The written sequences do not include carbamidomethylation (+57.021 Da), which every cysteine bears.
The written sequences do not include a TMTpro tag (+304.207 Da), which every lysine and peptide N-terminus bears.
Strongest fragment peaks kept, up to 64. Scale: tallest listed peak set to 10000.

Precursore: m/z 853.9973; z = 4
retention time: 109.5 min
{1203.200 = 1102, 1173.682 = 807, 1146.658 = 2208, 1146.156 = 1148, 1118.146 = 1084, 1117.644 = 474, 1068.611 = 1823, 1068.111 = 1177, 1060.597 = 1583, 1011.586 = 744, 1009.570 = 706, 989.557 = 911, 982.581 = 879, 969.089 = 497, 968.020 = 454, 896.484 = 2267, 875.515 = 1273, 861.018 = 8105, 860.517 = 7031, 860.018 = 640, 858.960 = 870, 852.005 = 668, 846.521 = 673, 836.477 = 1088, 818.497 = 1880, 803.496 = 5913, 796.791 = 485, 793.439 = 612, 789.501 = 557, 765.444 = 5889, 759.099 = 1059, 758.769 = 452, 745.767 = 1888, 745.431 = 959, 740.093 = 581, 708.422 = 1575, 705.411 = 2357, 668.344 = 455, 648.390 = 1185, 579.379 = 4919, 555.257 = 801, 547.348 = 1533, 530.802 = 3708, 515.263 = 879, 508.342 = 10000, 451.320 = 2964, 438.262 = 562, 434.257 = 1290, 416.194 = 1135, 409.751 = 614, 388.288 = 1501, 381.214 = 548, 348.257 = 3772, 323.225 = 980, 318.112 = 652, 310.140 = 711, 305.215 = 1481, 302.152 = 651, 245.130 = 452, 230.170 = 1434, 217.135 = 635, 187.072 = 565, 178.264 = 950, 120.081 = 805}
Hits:
#1 ELTGLGNALKNPFGNVGLLMGEAGK (fairly high, 90%)
Molecular formula: C134[13C]21H257N33[15N]6O43S
Calculated mass: 3411.9370 Da
Error: +6.8 ppm
Bond coverage: 22 of 24
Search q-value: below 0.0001
Taxon: Mus musculus
Neutral mass: 3411.960 Da
Ions assigned: 120.081 imm(F) | 187.072 int. GE | 217.135 int. PF-CO | 245.130 int. PF | 302.152 int. PFG | 305.215 cleaved tag | 318.112 int. MGE | 416.194 int. NPFG | 434.257 b1 | 451.320 y1 | 508.342 y2 | 515.263 int. PFGNV | 547.348 b2 | 579.379 y3 | 648.390 b3 | 705.411 b4 | 708.422 y4 | 765.444 y5 | 803.496 b10^2+ | 818.497 b5 | 852.005 b11-NH3^2+ | 860.517 b11^2+ | 861.018 b11^2+ 13C | 875.515 b6 | 896.484 y6 | 982.581 b13^2+ | 989.557 b7 | 1009.570 y7 | 1060.597 b8 | 1068.111 b15^2+ | 1068.611 b15^2+ 13C | 1117.644 b16^2+ | 1118.146 b16^2+ 13C | 1146.156 b17^2+ | 1146.658 b17^2+ 13C | 1173.682 b9

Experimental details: The sample originates from Mus musculus. Recorded for this sample: material: heart. Enzymatic digestion was performed using trypsin. Fragment spectra were generated by HCD and measured on Orbitrap Fusion Lumos.